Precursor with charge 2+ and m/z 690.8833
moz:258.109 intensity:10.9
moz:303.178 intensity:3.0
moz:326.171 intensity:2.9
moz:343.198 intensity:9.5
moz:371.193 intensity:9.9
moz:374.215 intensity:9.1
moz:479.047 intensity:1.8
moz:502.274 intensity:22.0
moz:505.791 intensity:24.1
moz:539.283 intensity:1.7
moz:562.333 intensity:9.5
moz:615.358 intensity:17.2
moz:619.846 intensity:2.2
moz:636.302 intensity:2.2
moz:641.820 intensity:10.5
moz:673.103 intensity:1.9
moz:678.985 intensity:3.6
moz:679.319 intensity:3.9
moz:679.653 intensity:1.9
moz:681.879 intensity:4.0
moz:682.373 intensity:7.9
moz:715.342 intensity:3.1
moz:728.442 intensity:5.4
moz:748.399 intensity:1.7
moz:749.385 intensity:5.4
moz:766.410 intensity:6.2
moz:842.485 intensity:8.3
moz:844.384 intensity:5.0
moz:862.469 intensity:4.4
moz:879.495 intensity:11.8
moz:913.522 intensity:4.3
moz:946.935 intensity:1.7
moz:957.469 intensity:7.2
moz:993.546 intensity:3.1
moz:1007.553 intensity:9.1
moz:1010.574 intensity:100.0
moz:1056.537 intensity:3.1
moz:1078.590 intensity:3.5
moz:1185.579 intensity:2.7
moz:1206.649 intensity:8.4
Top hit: AADLPANLIQAQR
Probability correct: 0.99
Modified residues: none; Calculated mass: 1379.7521 Da; Error: -0.0 ppm; Explained intensity: 87%; Bonds covered: 11 of 12; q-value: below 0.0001; Protein: 6-phosphogluconate dehydrogenase, decarboxylating (gnd, Q931R3); Precursor neutral mass: 1379.752 Da; Stretches of unproven order: none
Peak labels: 258.109 b(3); 303.178 y(2); 326.171 internal DLP; 343.198 a(4); 371.193 b(4); 374.215 y(3); 502.274 y(4); 505.791 y(9)++; 539.283 b(6); 562.333 y(10)++; 615.358 y(5); 619.846 y(11)++; 636.302 b(7)-NH3; 681.879 p-H2O++; 682.373 p-NH3++; 728.442 y(6); 748.399 b(8)-H2O; 749.385 b(8)-NH3; 766.410 b(8); 842.485 y(7); 862.469 b(9)-NH3; 879.495 b(9); 913.522 y(8); 993.546 y(9)-NH3; 1007.553 b(10); 1010.574 y(9); 1078.590 b(11); 1206.649 b(12)

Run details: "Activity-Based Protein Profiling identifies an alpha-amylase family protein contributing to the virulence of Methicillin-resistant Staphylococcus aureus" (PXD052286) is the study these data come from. Sampled organism(s): Staphylococcus aureus. Recorded for this sample: strain: USA300 JE2; material: cells; medium: tryptic soy agar with 100 mM MgCl2; time: 24 h growth; extract: streptavidin enrichment of probe-labelled proteins. Proteins were digested with trypsin. Tandem mass spectra were obtained on LTQ Orbitrap by means of CID fragmentation.